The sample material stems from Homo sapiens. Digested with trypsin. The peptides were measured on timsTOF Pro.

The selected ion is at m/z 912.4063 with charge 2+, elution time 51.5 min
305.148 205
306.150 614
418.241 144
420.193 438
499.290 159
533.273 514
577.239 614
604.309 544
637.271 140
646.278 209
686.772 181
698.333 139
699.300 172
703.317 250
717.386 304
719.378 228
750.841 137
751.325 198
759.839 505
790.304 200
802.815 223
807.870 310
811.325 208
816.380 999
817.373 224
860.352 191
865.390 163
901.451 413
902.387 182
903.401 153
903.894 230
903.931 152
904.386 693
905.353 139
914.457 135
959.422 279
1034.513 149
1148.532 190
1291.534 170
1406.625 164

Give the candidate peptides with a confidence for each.
1. GEM(ox)SRPGEVC(pam)SALNLC(pam) (prob. 85%)
2. GEMSRP(ox)GEVC(pam)SALNLC(pam) (prob. 10%)
The fragments leave the site open.

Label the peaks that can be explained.
306.150: y2+
420.193: y3+
533.273: y4+
577.239: b5+
604.309: y5+
637.271: b12-H2O++
646.278: b12++
750.841: b14-H2O++
751.325: b14-NH3++
759.839: b14++
807.870: b15-NH3++
816.380: b15++
860.352: b8+
865.390: y7+
903.401: prec-H2O++
903.894: prec-NH3++
959.422: b9+
1291.534: b12+